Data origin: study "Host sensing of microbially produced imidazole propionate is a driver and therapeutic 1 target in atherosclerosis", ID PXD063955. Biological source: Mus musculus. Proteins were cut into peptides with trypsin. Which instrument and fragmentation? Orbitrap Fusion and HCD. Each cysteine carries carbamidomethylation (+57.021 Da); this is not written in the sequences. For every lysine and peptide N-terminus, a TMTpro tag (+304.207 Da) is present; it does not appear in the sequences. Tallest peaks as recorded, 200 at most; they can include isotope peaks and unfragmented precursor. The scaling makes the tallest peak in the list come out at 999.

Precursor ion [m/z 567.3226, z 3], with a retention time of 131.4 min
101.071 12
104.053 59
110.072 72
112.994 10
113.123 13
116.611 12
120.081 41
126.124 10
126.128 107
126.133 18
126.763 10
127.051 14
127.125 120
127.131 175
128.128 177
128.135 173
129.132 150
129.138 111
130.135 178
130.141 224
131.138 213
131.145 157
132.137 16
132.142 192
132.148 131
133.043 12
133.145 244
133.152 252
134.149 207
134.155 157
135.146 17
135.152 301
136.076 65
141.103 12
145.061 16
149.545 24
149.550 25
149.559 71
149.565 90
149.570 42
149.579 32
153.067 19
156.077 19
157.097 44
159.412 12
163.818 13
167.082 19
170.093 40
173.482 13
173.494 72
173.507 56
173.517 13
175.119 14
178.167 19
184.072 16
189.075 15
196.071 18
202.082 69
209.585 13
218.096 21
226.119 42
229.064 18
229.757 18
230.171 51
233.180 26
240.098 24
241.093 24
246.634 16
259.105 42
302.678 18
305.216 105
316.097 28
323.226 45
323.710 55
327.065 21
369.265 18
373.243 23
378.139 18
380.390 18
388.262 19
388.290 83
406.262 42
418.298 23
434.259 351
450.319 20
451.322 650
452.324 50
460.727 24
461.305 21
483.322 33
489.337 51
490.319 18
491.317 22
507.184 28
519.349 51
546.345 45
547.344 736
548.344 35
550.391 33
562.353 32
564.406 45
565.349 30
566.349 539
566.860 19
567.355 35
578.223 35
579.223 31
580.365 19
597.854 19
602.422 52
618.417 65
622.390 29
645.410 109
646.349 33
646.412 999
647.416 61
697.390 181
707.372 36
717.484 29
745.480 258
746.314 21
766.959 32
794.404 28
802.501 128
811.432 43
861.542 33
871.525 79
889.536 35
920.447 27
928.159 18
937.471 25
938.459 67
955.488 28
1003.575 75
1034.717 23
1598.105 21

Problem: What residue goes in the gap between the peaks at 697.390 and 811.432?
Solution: The gap comes to 114.042. The residue that fits is asparagine (N), residue mass 114.043.

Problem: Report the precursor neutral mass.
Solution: The calculation (m/z − 1.00728) × 3 returns 1698.946 Da.

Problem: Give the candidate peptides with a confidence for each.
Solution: EIVVGSNMDK (prob. 99%)

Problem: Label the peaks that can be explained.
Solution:
104.053  immonium M
126.124  reporter ion
126.128  reporter ion
126.133  reporter ion
127.051  int. GS-H2O
127.125  reporter ion
127.131  reporter ion
128.128  reporter ion
128.135  reporter ion
129.132  reporter ion
129.138  reporter ion
130.135  reporter ion
130.141  reporter ion
131.138  reporter ion
131.145  reporter ion
132.137  reporter ion
132.142  reporter ion
132.148  reporter ion
133.145  reporter ion
133.152  reporter ion
134.149  reporter ion
134.155  reporter ion
135.146  reporter ion
135.152  reporter ion
145.061  int. GS
157.097  int. VG
184.072  int. SN-H2O
202.082  int. SN
241.093  int. GSN-H2O
259.105  int. GSN
305.216  intact tag
406.262  a1
434.259  b1
451.322  y1
452.324  y1 isotope
519.349  a2
547.344  b2
548.344  b2 isotope
618.417  a3
646.412  b3
647.416  b3 isotope
697.390  y3
717.484  a4
745.480  b4
794.404  y4-NH3
802.501  b5
811.432  y4
861.542  a6
871.525  b6-H2O
889.536  b6
937.471  y6-H2O
938.459  y6-NH3
955.488  y6
1003.575  b7